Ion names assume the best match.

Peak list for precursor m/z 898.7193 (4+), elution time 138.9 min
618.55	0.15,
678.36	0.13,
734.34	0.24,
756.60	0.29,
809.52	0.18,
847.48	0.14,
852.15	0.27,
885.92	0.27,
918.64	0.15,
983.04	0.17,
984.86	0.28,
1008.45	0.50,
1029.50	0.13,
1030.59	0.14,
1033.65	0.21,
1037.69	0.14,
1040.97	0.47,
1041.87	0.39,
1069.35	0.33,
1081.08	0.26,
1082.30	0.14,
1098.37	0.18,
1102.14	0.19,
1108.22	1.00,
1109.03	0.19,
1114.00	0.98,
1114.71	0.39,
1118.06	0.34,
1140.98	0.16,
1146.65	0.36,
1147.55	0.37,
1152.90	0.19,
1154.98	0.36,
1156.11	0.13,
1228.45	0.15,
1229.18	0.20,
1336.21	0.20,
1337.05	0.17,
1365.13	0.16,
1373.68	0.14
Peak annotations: y6+ = 734.34, y7+ +I = 847.48, y8+ +A = 918.64, y9+ +D = 1033.65, y10+ +L = 1146.65, y16+++ = 618.55, y17++ +D = 984.86, y18++ +I = 1040.97, y20++ +NL = 1154.98, y21++ +F = 1228.45, b7+ = 809.52, b13++ = 756.60, b24++ = 1373.68, b29+++ = 1114.00, b6-H2O+ = 678.36, b19-H2O++ = 1114.71
Sequences that fit: {"HSQIETIISQFNLIDNR[+10.0083]PESLLDAIHNNDVK[+8.0142]": "fairly high"}
Modifications: a heavy SILAC label on R17 and a heavy SILAC label on K31; Chemical formula: C143[13C]12H249N39[15N]6O52; Monoisotopic mass: 3590.8448 Da; Precursor error: +0.9 ppm; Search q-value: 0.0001; Protein: Aldo/keto reductase family protein (NWMN_1408, A0A0H3K8Q3); Residues: 162-192; Organism: Staphylococcus aureus; Order taken from the database: H1-I7, I8-Q10, N12-L13, N16-L21, H26-D29, V30-K31

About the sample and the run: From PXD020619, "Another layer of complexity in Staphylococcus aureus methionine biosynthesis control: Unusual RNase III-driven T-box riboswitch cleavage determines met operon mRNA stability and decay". The sample originates from Staphylococcus aureus subsp. aureus str. Newman. Proteins were cut into peptides with trypsin. Ions fragmented via CID. Expect fragment mass errors of up to 0.5 m/z.